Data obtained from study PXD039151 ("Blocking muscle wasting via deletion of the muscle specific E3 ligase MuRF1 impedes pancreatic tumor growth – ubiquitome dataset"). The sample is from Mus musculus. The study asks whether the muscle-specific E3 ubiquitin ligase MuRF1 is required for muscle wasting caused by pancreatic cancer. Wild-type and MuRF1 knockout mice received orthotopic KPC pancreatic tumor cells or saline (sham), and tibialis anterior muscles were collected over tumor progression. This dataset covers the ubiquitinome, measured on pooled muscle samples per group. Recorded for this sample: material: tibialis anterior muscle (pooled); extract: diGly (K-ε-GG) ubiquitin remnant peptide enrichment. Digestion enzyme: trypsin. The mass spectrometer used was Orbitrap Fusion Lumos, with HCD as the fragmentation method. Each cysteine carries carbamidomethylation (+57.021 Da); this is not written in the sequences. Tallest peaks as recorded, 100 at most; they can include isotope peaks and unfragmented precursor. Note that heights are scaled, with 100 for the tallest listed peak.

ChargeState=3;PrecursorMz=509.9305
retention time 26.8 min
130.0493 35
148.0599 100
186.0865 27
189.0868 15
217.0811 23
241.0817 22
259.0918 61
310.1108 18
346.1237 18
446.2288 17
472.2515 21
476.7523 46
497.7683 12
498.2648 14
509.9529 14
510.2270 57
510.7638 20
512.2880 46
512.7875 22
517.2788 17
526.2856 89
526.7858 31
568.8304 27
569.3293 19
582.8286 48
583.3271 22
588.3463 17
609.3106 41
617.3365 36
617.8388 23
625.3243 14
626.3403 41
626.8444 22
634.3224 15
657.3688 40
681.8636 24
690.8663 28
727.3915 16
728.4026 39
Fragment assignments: y1 = 148.0599 | b4 = 472.2515 | b5 = 609.3106 | b7 2+ = 476.7523 | b8 2+ = 526.2856 | b9 2+ = 582.8286 | b10 2+ = 626.3403 | b11 2+ = 690.8663 | y1-H2O = 130.0493 | y2-H2O = 259.0918 | y3-H2O = 346.1237 | b8-H2O 2+ = 517.2788 | b10-H2O 2+ = 617.3365 | b11-H2O 2+ = 681.8636 | internal-SE-CO = 189.0868 | internal-SE = 217.0811 | b8 2+ 13C = 526.7858 | b9 2+ 13C = 583.3271 | b10-H2O 2+ 13C = 617.8388 | b10 2+ 13C = 626.8444
Peptide: SREVHTK[GG]VISEE 0.99
PTMs: a diglycine remnant of ubiquitin on K7
Formula: C63H106N20O24
Share of listed intensity explained: 62%
Residues the ladder does not order: S1-V4, T6-K7